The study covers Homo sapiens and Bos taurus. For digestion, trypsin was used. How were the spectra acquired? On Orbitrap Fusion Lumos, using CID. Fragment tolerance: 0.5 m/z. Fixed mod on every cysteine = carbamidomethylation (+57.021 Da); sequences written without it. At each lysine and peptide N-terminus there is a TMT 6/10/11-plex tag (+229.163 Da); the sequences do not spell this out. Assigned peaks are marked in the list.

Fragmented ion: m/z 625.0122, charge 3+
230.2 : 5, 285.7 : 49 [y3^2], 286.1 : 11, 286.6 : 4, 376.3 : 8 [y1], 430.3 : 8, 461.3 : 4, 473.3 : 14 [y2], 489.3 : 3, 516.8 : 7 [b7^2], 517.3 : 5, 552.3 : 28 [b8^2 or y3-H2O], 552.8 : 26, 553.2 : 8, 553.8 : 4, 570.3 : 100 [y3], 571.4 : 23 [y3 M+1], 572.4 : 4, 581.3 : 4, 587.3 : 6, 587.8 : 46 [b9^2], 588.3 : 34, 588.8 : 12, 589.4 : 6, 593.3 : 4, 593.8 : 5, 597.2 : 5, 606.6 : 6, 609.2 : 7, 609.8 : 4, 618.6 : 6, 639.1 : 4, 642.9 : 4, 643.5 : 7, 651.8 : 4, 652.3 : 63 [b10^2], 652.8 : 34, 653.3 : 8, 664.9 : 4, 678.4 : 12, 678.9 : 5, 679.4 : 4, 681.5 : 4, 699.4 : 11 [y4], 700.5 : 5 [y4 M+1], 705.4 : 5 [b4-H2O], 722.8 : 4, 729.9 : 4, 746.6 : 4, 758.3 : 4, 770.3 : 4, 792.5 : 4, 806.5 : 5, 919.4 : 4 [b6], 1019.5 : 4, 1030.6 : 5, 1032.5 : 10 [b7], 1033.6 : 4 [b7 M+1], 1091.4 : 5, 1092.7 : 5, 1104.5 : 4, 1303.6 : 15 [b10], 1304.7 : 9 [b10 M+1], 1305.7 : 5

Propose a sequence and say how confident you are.
EGCFPVLAAEPPK
How sure: near certain, 99%
Also possible: none